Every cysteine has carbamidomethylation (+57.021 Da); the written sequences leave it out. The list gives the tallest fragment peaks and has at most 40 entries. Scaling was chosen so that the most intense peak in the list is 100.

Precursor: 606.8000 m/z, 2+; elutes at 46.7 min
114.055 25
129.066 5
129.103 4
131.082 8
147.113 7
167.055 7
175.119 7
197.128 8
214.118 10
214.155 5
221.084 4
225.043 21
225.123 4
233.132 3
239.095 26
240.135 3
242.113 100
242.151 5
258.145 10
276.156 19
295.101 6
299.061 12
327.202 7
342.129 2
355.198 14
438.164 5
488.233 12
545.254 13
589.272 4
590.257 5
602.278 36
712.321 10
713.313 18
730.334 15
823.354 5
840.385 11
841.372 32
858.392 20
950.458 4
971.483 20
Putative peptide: [Acetyl]-AQIQQGGPDEK
Assignment confidence: 0.90
Molecular formula: C50H81N15O20
Calculated monoisotopic mass: 1211.5782 Da
Mass error: +5.9 ppm
Intensity explained: 74%
Source protein: Cotranscriptional regulator ARB2A (ARB2A, Q8WUF8)
Protein's organism: Homo sapiens
Peak identities: 147.11: y1 | 276.16: y2 | 488.23: y4 | 545.25: y5 | 602.28: y6 | 730.33: y7 | 858.39: y8 | 971.48: y9 | 114.06: b1 | 242.11: b2 | 355.20: b3 | 129.10: y1-H2O | 258.15: y2-H2O | 712.32: y7-H2O | 713.31: y7-NH3 | 840.39: y8-H2O | 841.37: y8-NH3 | 214.12: a2 | 327.20: a3 | 214.16: int QI-CO | 242.15: int QI | 342.13: int PDE

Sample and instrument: Biological source: Homo sapiens. The peptide ions were fragmented by HCD.